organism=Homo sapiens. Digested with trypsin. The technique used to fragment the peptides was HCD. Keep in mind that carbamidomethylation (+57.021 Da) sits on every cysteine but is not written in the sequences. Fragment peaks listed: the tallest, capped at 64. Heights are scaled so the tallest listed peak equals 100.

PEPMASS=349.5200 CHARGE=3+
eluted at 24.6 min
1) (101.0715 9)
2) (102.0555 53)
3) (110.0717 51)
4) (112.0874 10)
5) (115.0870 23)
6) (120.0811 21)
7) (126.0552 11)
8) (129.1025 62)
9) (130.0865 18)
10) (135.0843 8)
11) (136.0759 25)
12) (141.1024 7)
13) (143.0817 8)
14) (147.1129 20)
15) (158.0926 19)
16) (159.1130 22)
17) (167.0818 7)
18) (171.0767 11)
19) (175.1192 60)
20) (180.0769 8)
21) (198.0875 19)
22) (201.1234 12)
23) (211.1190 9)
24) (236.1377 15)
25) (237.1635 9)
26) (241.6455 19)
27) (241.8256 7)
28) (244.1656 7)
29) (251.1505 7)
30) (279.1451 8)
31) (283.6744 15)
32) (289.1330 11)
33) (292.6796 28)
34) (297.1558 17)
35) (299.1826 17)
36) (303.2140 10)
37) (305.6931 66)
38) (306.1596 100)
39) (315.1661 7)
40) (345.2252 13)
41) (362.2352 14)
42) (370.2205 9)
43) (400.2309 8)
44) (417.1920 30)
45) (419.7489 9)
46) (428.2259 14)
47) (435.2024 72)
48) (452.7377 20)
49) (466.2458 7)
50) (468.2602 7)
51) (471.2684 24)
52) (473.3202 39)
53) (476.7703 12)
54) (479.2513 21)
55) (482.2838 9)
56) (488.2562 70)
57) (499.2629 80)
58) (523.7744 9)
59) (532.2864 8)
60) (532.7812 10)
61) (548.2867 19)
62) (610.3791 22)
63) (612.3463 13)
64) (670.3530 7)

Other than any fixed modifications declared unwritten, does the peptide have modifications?
Modifications to report: none.

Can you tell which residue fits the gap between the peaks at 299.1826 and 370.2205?
The gap is 71.0379, which matches alanine (A), residue mass 71.0371.

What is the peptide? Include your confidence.
1. AARAELEMR [99%]

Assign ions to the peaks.
- 306.16: y2
- 499.26: b5
- 435.20: y3
- 488.26: y8++
- 175.12: y1
- 102.06: Imm-E
- 417.19: y3-H2O
- 471.27: a5
- 115.09: a2
- 479.25: y8-H2O++
- 452.74: y7++
- 548.29: y4
- 158.09: y1-NH3
- 299.18: b3
- 428.23: internal ARAE
- 612.35: b6
- 289.13: y2-NH3
- 112.09: Imm-R-NH3
- 523.77: precursor++
- 370.22: b4
- 143.08: b2

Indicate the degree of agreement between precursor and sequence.
The deviation from the calculated m/z of 349.5186 is +4.1 ppm.

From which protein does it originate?
Nuclear mitotic apparatus protein 1 (NUMA1, Q14980), residues 1025 to 1033.